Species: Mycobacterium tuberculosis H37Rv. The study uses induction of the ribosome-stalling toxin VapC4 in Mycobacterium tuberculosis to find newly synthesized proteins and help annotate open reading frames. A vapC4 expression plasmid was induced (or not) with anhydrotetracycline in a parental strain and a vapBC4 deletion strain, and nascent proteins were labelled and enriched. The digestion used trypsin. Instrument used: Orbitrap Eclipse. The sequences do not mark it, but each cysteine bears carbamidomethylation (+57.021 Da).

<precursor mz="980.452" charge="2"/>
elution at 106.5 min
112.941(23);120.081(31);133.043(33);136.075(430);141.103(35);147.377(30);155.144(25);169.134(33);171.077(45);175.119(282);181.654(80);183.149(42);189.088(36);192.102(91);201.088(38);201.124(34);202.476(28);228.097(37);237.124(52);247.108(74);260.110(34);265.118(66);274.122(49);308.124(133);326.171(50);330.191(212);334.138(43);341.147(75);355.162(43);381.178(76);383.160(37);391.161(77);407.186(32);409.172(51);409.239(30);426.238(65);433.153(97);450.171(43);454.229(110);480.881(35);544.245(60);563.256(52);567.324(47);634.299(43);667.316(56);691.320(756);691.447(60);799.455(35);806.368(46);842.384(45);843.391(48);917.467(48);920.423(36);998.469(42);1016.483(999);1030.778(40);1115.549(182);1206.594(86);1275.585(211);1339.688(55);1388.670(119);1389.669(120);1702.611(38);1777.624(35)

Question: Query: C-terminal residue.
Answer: R, arginine.

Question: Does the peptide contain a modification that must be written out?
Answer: The answer is no.

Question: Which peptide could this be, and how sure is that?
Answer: YTSGYLCVPLDGAICDR - near certain

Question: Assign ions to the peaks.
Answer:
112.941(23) ?;120.081(31) ?;133.043(33) immonium C(cam);136.075(430) immonium Y;141.103(35) ?;147.377(30) ?;155.144(25) ?;169.134(33) ?;171.077(45) TS-H2O internal;175.119(282) y1;181.654(80) ?;183.149(42) ?;189.088(36) TS internal;192.102(91) ?;201.088(38) ?;201.124(34) ?;202.476(28) ?;228.097(37) ?;237.124(52) a2;247.108(74) b2-H2O;260.110(34) ?;265.118(66) b2;274.122(49) LC internal;308.124(133) SGY internal;326.171(50) PLD internal;330.191(212) ?;334.138(43) b3-H2O;341.147(75) ?;355.162(43) ?;381.178(76) a4;383.160(37) ?;391.161(77) b4-H2O;407.186(32) ?;409.172(51) b4;409.239(30) ?;426.238(65) ?;433.153(97) y3-NH3;450.171(43) y3;454.229(110) PLDGA internal;480.881(35) ?;544.245(60) ?;563.256(52) y4;567.324(47) ?;634.299(43) y5;667.316(56) b6-H2O;691.320(756) y6;691.447(60) ?;799.455(35) ?;806.368(46) ?;842.384(45) ?;843.391(48) ?;917.467(48) ?;920.423(36) ?;998.469(42) y9-H2O;1016.483(999) y9;1030.778(40) ?;1115.549(182) y10;1206.594(86) ?;1275.585(211) y11;1339.688(55) ?;1388.670(119) y12;1389.669(120) y12 M+1;1702.611(38) ?;1777.624(35) ?

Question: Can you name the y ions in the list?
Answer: y1, y3, y4, y5, y6, y9, y10, y11 and y12.

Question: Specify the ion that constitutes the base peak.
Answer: That's y9 at m/z 1016.483, in other words the last 9 residues (PLDGAICDR), charge 1+.